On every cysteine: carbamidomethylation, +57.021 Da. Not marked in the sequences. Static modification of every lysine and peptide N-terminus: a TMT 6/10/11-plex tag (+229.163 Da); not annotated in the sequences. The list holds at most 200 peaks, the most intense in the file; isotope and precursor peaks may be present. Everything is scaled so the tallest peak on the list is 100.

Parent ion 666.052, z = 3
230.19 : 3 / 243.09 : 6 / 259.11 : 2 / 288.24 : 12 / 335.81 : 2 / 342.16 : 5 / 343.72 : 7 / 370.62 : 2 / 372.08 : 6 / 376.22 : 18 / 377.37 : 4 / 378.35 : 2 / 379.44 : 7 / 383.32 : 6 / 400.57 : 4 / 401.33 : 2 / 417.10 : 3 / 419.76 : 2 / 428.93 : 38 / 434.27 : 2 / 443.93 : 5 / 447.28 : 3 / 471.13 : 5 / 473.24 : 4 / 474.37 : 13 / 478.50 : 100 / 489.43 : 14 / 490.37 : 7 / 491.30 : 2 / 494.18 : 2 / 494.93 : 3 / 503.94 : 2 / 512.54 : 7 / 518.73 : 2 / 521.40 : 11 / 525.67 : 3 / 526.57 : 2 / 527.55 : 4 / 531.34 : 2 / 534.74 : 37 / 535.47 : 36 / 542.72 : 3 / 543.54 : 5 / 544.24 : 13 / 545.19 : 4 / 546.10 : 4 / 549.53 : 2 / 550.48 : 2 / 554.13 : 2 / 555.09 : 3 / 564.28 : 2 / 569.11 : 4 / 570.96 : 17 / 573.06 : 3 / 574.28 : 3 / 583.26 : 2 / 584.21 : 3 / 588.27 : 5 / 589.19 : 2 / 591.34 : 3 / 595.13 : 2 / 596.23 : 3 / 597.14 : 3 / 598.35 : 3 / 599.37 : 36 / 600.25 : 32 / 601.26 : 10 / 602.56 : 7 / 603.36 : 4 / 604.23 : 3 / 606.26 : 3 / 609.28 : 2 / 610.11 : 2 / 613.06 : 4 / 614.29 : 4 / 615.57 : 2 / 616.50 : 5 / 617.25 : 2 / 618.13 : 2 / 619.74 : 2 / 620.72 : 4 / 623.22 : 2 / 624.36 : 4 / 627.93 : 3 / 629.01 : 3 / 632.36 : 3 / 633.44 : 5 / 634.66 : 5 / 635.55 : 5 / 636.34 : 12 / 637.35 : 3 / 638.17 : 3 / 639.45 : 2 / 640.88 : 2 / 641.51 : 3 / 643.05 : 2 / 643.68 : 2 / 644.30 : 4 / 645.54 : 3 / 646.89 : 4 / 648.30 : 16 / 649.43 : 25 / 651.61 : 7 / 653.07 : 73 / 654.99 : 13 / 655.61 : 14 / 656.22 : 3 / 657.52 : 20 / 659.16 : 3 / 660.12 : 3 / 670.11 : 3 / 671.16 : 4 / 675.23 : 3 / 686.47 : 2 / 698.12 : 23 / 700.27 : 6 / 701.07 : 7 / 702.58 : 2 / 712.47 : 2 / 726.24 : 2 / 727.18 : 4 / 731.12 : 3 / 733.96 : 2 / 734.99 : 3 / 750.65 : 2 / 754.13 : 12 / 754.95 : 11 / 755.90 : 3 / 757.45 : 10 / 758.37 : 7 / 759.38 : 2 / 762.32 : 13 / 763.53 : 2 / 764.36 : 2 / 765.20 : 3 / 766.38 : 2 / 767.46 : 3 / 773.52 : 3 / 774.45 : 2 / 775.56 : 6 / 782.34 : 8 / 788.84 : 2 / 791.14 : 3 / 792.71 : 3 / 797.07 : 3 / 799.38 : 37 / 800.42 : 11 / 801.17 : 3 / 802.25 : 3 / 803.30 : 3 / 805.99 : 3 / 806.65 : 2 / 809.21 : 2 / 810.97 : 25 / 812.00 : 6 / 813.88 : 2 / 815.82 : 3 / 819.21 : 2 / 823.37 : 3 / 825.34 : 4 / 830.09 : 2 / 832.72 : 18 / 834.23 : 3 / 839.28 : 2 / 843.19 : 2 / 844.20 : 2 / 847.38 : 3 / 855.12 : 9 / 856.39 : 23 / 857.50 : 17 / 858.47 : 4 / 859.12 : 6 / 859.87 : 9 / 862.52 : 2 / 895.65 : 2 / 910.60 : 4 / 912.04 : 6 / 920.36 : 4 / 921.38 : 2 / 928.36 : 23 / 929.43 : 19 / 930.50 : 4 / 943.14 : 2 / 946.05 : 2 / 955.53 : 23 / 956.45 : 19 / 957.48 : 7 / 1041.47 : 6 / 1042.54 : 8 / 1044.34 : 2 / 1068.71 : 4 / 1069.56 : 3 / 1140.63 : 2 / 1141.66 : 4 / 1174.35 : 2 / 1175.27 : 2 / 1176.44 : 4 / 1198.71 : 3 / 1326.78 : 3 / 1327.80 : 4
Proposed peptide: VSVNGAVVLEEPVGELR - high, 99%
Mods: only the fixed ones; Formula: C85[13C]4H151N22[15N]O28; Theoretical neutral mass: 1995.1203 Da; Explained intensity: 31%; Backbone bonds with an ion: 9 of 16; Stretches of unproven order: V1-A6, P12-V13, L16-R17
Explained peaks:
288.24,y2
417.10,y3
474.37,y4
799.38,y7
928.36,y8
1041.47,y9
521.40,y9^2
1140.63,y10
570.96,y10^2
757.45,b6
856.39,b7
428.93,b7^2
955.53,b8
478.50,b8^2
534.74,b9^2
599.37,b10^2
1326.78,b11
762.32,b13^2
855.12,b15^2
654.99,b11-H2O^2
800.42,y7+i

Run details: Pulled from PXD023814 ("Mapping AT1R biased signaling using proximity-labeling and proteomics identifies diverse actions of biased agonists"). Organism: Homo sapiens. Sample conditions: material: cells (streptavidin-enriched proximity-labeled proteins); genotype: doxycycline-inducible AT1R-APEX overexpression; extract: biotin-streptavidin enrichment; method: TMT multiplexed labeling, Orbitrap. Proteins were subjected to digestion with trypsin. How were the ions fragmented? By CID. Fragment tolerance: 0.5 m/z.